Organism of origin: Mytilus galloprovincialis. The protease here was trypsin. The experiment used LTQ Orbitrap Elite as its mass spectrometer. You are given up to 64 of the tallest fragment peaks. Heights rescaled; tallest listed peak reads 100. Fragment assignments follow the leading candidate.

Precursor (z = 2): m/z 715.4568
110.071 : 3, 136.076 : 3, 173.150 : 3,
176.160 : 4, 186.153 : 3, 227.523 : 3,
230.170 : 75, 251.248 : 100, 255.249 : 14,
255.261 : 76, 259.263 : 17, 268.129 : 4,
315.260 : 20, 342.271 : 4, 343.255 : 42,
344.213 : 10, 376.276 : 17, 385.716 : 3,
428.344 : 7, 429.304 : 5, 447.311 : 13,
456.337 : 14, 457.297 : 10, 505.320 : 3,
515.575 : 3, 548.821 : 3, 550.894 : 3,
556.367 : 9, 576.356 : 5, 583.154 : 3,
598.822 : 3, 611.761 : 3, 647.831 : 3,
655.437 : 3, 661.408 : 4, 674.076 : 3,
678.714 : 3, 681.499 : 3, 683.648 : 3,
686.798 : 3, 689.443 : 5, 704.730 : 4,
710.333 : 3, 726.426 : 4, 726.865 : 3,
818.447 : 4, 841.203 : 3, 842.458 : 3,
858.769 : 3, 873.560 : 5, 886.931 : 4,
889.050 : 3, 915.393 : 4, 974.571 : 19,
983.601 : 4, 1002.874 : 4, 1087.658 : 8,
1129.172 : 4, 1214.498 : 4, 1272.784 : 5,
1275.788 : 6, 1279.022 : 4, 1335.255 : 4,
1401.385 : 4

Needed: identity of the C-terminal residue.
Lysine, K.

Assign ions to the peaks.
376.276 [y1 +K[TMT6plex]], 447.311 [y2 +A], 576.356 [y3 +E], 689.443 [y4 +L], 974.571 [y7 +PST], 1087.658 [y8 +L], 343.255 [b1 +[TMT6plex]-L], 456.337 [b2 +L], 983.601 [b7], 429.304 [y2-H2O], 315.260 [a1], 428.344 [a2], 230.170 [intact tag]

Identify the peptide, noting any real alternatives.
[TMT6plex]-LLPSTLEAK[TMT6plex]
Match confidence: almost certain

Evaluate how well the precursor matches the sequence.
Error +2.3 ppm vs. calculated m/z 715.4552.

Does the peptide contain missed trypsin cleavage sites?
None were missed.

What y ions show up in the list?
y1, y2, y3, y4, y7 and y8.